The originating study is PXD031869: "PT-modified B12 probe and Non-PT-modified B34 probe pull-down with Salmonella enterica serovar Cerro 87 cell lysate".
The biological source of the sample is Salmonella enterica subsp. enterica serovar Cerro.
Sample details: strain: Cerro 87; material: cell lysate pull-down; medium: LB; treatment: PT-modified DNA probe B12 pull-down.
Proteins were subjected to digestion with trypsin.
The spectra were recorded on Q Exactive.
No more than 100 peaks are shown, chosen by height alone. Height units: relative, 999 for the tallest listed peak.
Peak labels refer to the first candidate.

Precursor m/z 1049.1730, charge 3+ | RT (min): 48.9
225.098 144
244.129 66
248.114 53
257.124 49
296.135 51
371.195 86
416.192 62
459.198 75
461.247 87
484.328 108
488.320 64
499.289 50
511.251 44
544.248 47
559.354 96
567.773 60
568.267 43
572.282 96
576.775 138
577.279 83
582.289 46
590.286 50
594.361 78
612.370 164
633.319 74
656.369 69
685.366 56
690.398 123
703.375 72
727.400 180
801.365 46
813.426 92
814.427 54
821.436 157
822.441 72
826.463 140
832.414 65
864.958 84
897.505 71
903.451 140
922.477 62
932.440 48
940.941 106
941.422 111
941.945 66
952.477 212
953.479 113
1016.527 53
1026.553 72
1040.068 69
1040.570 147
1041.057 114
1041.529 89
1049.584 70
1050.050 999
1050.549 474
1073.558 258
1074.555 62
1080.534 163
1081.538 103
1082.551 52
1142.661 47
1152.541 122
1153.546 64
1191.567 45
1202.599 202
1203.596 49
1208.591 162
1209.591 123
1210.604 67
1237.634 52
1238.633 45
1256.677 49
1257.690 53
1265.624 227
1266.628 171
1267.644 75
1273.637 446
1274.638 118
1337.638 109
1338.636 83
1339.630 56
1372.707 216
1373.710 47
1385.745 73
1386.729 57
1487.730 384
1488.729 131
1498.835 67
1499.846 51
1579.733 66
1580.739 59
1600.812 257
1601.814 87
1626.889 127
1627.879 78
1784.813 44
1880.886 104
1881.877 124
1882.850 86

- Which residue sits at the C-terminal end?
  Arginine (R).

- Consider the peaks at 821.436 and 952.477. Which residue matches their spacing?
  The spacing of 131.041 matches methionine (M), whose residue mass is 131.040.

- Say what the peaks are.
  225.098 -> b2, 296.135 -> b3, 416.192 -> internal PGFN, 459.198 -> b4, 488.320 -> y4, 544.248 -> internal PGFNQ, 559.354 -> y5, 567.773 -> b10-H2O 2+, 568.267 -> b10-NH3 2+, 572.282 -> b5, 576.775 -> b10 2+, 577.279 -> b10 2+ iso1, 633.319 -> b11 2+, 685.366 -> b6, 690.398 -> y6, 813.426 -> b7, 814.427 -> b7 iso1, 821.436 -> y7, 822.441 -> y7 iso1, 932.440 -> y16-NH3 2+, 940.941 -> y16 2+, 952.477 -> y8, 953.479 -> y8 iso1, 1080.534 -> y9, 1081.538 -> y9 iso1, 1152.541 -> b10, 1153.546 -> b10 iso1, 1191.567 -> y10-NH3, 1208.591 -> y10, 1209.591 -> y10 iso1, 1210.604 -> y10 iso2, 1237.634 -> a11, 1238.633 -> a11 iso1, 1265.624 -> b11, 1266.628 -> b11 iso1, 1337.638 -> y11, 1338.636 -> y11 iso1, 1339.630 -> y11 iso2, 1579.733 -> y13, 1580.739 -> y13 iso1, 1880.886 -> y16, 1881.877 -> y16 iso1

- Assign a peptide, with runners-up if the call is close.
  HSAYILQHSDLPGFNQEQQMMMATLVR
Probability: 99%
Close rivals: nothing close
Looks chimeric with: AALDKLDVAEGLAELEGSAAR (2+), giving 371.195 -> b4, 461.247 -> y5, 499.289 -> b5, 590.286 -> y6, 612.370 -> b6, 703.375 -> y7, 727.400 -> b7, 826.463 -> b8, 832.414 -> y8, 897.505 -> b9, 903.451 -> y9, 1073.558 -> y11, 1202.599 -> y12, 1273.637 -> y13, 1372.707 -> y14, 1487.730 -> y15, 1600.812 -> y16